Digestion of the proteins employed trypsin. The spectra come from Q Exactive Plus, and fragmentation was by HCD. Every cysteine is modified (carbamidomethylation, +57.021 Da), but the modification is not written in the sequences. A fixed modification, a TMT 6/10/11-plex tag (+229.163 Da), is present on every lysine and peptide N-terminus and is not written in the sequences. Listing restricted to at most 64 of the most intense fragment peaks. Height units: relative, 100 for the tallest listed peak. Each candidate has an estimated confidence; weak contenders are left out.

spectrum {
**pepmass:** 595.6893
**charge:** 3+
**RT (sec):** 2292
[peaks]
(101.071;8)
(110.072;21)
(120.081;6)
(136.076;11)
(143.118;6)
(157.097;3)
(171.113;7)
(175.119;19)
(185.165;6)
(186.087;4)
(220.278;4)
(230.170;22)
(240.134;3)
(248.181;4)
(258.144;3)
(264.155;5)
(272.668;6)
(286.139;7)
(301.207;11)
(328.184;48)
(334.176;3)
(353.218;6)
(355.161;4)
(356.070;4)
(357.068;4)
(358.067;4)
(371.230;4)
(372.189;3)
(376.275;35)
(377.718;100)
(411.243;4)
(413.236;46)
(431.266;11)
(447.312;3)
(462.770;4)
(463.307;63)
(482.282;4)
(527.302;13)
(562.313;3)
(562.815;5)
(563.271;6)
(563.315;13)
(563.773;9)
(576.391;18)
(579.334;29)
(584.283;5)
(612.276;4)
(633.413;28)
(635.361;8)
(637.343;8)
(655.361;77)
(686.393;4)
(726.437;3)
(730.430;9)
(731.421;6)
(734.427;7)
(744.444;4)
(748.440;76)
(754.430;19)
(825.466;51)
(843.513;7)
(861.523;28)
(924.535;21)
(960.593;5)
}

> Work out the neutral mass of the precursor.
Neutral mass = 3 × (m/z − 1.00728) = 1784.046 Da.

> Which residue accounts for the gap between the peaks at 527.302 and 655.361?
It works out to 128.059, which fits glutamine (Q) (residue mass 128.059).

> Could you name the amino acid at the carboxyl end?
The residue is lysine (K).

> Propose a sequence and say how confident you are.
APEQVAVLN[Deamidated]GLSK, 0.99

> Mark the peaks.
y1: 376.275
y2: 463.307
y3: 576.391
y4: 633.413
y5: 748.440
y6: 861.523
y6++: 431.266
y7: 960.593
b1: 301.207
b3: 527.302
b4: 655.361
b5: 754.430
b6: 825.466
b7: 924.535
y5-H2O: 730.430
y6-H2O: 843.513
a5: 726.437
int VA-CO: 143.118
int VA: 171.113
int GLS-H2O: 240.134
int GLS: 258.144
int LN[Deamidated]G: 286.139
int VLN[Deamidated]: 328.184
int PEQ: 355.161
imm(Q): 101.071
tag ion: 230.170

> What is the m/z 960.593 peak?
The ion at m/z 960.593 is y7, corresponding to the last 7 residues (VLNGLSK), charge 1+.

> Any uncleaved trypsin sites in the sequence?
No.